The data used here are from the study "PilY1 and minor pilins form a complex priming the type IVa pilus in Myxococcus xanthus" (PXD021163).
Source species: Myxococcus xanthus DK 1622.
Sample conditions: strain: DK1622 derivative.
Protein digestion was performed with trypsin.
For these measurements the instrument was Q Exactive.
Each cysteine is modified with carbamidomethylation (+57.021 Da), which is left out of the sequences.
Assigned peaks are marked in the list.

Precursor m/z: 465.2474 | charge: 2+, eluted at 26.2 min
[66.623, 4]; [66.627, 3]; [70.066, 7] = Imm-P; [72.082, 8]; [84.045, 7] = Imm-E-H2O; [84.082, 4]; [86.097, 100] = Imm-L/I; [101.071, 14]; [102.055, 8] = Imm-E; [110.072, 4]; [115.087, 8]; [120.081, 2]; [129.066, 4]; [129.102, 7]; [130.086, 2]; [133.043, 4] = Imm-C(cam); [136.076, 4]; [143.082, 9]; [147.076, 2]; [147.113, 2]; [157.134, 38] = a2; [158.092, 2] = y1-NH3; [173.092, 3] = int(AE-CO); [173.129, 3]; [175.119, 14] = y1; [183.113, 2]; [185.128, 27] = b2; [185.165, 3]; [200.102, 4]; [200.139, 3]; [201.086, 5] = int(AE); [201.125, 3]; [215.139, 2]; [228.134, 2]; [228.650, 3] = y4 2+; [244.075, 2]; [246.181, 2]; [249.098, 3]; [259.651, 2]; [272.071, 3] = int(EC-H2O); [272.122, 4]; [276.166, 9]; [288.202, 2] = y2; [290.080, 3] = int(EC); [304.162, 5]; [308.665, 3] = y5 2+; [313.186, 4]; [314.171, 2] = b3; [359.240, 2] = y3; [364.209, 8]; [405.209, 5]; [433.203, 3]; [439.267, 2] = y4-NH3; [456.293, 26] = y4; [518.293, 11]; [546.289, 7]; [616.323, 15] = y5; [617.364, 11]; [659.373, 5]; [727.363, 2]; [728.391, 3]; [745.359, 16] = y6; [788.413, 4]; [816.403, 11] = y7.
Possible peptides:
1) LAECPALR | 0.99
PTMs: only the fixed ones
Precursor error: +0.2 ppm
Explained intensity: 62%
Neutral mass: 928.480 Da
Probable second peptide in the scan: LAQVIETR/2 at m/z 465.27, with 276.17: y2, 313.19: b3, 405.21: y3, 518.29: y4, 617.36: y5